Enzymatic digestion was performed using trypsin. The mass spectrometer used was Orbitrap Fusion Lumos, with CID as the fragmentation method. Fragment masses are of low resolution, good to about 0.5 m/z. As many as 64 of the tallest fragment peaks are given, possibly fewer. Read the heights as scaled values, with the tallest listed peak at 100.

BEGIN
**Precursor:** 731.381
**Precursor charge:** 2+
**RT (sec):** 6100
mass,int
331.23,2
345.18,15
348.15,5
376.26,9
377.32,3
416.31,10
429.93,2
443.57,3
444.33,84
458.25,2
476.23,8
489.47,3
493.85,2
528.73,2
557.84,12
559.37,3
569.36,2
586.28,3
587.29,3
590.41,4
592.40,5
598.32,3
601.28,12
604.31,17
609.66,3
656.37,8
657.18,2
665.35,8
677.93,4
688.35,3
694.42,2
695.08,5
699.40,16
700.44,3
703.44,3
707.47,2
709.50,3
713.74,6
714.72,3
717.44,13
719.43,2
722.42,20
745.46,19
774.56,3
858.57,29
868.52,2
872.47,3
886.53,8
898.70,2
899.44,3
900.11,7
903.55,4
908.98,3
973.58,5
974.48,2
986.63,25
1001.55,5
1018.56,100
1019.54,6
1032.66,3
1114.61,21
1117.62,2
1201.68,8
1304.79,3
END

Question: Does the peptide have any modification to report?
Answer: Affirmative: a TMT 6/10/11-plex tag on the N-terminus.

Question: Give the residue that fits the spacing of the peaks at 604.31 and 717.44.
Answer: Measured gap 113.13 versus residue mass 113.08: a match to leucine or isoleucine (L/I).

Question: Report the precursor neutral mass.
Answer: 1460.747 Da, found by subtracting 1.00728 from the m/z and multiplying the difference by 2.

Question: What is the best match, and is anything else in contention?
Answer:
1. [TMT6plex]-DVPGFLQQSQN - 0.99

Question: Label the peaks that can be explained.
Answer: 348.15 (y3), 476.23 (y4), 604.31 (y5), 717.44 (y6), 1018.56 (y9), 1117.62 (y10), 345.18 (b1), 444.33 (b2), 598.32 (b4), 745.46 (b5), 858.57 (b6), 986.63 (b7), 1114.61 (b8), 1201.68 (b9), 331.23 (y3-17), 458.25 (y4-18), 586.28 (y5-18), 699.40 (y6-18), 903.55 (y8-18), 1001.55 (y9-17), 416.31 (a2), 722.42 (prec-18^2), 1019.54 (y9 iso1)

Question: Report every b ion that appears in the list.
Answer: b1, b2, b4, b5, b6, b7, b8 and b9.